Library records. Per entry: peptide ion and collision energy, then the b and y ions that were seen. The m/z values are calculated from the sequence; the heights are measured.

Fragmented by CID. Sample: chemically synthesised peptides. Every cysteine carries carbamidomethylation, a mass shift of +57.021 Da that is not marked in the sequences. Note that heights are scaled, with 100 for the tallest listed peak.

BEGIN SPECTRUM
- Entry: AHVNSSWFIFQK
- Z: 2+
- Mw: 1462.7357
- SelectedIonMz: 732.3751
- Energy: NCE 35
209.103 : 15 (b2);
275.171 : 6 (y2);
308.172 : 31 (b3);
422.240 : 41 (y3);
465.217 : 2 (b8++);
509.247 : 6 (b5);
535.324 : 20 (y4);
578.793 : 6 (y9++);
595.293 : 2 (b10++);
596.279 : 8 (b6);
628.327 : 3 (y10++);
659.322 : 4 (b11++);
682.392 : 21 (y5);
696.857 : 22 (y11++);
782.358 : 10 (b7);
868.472 : 17 (y6);
929.426 : 22 (b8);
955.504 : 23 (y7);
1042.536 : 86 (y8);
1156.579 : 94 (y9);
1189.579 : 18 (b10);
1255.647 : 100 (y10);
1317.637 : 13 (b11)
END SPECTRUM

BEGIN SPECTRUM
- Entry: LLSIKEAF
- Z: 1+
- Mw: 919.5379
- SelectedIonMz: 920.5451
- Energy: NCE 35
314.207 : 4 (b3);
427.292 : 6 (b4);
494.261 : 19 (y4);
555.386 : 15 (b5);
607.345 : 10 (y5);
684.429 : 54 (b6);
694.377 : 16 (y6);
755.466 : 100 (b7)
END SPECTRUM

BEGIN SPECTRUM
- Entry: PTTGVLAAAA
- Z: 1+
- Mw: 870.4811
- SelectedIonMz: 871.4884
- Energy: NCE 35
357.177 : 1 (b4);
416.250 : 1 (y5);
456.245 : 7 (b5);
515.319 : 1 (y6);
569.329 : 17 (b6);
572.340 : 1 (y7);
640.366 : 31 (b7);
673.388 : 2 (y8);
711.404 : 70 (b8);
774.436 : 3 (y9);
782.441 : 100 (b9)
END SPECTRUM

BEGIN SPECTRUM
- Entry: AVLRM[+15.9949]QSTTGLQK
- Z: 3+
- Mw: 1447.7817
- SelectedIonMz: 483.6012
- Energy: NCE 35
171.113 : 8 (b2);
284.197 : 1 (b3);
358.200 : 4 (b6++);
401.716 : 9 (b7++);
431.735 : 1 (y8++);
440.298 : 3 (b4);
445.277 : 5 (y4);
452.239 : 7 (b8++);
502.763 : 1 (b9++);
505.253 : 1 (y9++);
546.325 : 9 (y5);
583.303 : 10 (y10++);
587.333 : 2 (b5);
639.845 : 100 (y11++);
647.372 : 11 (y6);
651.845 : 2 (b12++);
689.380 : 1 (y12++);
715.392 : 2 (b6);
734.404 : 3 (y7)
END SPECTRUM

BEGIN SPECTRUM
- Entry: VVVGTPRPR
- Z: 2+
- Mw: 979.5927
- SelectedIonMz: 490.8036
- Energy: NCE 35
175.119 : 10 (y1);
199.144 : 29 (b2);
263.166 : 6 (y4++);
272.172 : 21 (y2);
298.213 : 6 (b3);
313.690 : 4 (y5++);
342.201 : 12 (y6++);
355.234 : 6 (b4);
391.735 : 100 (y7++);
403.748 : 2 (b8++);
428.273 : 5 (y3);
441.269 : 18 (y8++);
456.282 : 4 (b5);
525.326 : 44 (y4);
626.373 : 12 (y5);
683.395 : 40 (y6);
709.436 : 13 (b7);
782.463 : 43 (y7);
806.488 : 6 (b8);
881.532 : 2 (y8)
END SPECTRUM

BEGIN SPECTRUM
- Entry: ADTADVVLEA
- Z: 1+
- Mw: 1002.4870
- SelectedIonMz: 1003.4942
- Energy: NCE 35
474.183 : 2 (b5);
573.251 : 12 (b6);
645.345 : 1 (y6);
672.320 : 32 (b7);
716.383 : 2 (y7);
785.404 : 43 (b8);
914.447 : 100 (b9)
END SPECTRUM

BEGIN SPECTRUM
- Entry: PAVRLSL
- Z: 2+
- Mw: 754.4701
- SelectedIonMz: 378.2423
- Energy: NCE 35
132.102 : 5 (y1);
169.097 : 30 (b2);
212.637 : 4 (b4++);
219.134 : 7 (y2);
268.166 : 4 (b3);
269.179 : 6 (b5++);
312.695 : 39 (b6++);
332.218 : 2 (y3);
424.267 : 6 (b4);
488.319 : 16 (y4);
537.351 : 8 (b5);
587.388 : 100 (y5);
624.383 : 17 (b6);
658.425 : 65 (y6)
END SPECTRUM

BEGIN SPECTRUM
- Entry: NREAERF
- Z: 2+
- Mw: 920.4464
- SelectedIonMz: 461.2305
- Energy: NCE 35
166.086 : 17 (y1);
271.151 : 7 (b2);
322.187 : 37 (y2);
378.691 : 100 (b6++);
400.194 : 10 (b3);
404.209 : 10 (y6++);
451.230 : 3 (y3);
471.231 : 7 (b4);
522.267 : 17 (y4);
600.274 : 43 (b5);
651.310 : 23 (y5);
756.375 : 7 (b6)
END SPECTRUM

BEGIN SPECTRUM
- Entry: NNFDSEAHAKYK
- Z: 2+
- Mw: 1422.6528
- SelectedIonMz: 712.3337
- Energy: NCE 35
229.093 : 6 (b2);
310.176 : 44 (y2);
359.206 : 9 (y6++);
376.162 : 29 (b3);
438.271 : 26 (y3);
458.183 : 9 (b8++);
467.243 : 38 (y8++);
491.188 : 41 (b4);
509.308 : 41 (y4);
524.757 : 6 (y9++);
557.749 : 18 (b10++);
578.221 : 44 (b5);
598.291 : 91 (y10++);
639.281 : 44 (b11++);
646.367 : 100 (y5);
655.312 : 62 (y11++);
778.300 : 32 (b7);
846.447 : 44 (y7);
915.359 : 35 (b8);
933.479 : 94 (y8);
986.396 : 38 (b9);
1048.506 : 91 (y9);
1114.491 : 18 (b10);
1195.574 : 50 (y10);
1277.555 : 21 (b11)
END SPECTRUM